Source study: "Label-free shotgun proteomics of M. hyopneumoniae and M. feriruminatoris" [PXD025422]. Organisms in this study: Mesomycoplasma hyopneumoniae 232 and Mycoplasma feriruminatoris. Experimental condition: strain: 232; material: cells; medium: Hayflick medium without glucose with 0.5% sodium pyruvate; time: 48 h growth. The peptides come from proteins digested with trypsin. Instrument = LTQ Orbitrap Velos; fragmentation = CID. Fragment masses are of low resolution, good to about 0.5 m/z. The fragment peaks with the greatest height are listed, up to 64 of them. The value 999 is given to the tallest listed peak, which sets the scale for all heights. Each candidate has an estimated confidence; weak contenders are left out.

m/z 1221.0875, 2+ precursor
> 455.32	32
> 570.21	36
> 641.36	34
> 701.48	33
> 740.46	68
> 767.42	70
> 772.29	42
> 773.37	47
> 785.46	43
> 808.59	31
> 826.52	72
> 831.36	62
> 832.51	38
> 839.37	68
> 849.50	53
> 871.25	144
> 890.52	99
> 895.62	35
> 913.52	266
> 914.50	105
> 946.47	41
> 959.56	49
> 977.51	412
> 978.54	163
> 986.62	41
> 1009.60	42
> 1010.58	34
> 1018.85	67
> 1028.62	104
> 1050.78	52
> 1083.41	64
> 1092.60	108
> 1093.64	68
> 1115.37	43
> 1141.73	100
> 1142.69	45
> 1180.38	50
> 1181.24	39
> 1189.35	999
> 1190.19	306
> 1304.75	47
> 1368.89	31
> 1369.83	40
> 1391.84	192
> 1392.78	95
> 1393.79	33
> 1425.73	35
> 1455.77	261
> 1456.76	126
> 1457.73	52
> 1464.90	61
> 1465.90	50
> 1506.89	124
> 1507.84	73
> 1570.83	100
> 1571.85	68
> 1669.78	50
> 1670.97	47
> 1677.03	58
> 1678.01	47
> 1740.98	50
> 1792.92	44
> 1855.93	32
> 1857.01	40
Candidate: VLELMDAVDSYIDSPVREM[+15.9949]DK - 80% / VLELMDAVDSYIDSP[+15.9949]VREMDK - 20%
From protein: Elongation factor Tu (tuf, Q600B6)
Species: Mesomycoplasma hyopneumoniae
Fragment annotation under the best match:
m/z 455.32: b4
m/z 701.48: b6
m/z 871.25: y15++
m/z 890.52: y7
m/z 959.56: y8-H2O
m/z 977.51: y8
m/z 978.54: y8 M+1
m/z 986.62: b9
m/z 1050.78: y18++
m/z 1092.60: y9
m/z 1093.64: y9 M+1
m/z 1455.77: y12
m/z 1456.76: y12 M+1
m/z 1464.90: b13
m/z 1465.90: b13 M+1
m/z 1570.83: y13
m/z 1571.85: y13 M+1
m/z 1669.78: y14
m/z 1670.97: y14 M+1
m/z 1740.98: y15
m/z 1855.93: y16
m/z 1857.01: y16 M+1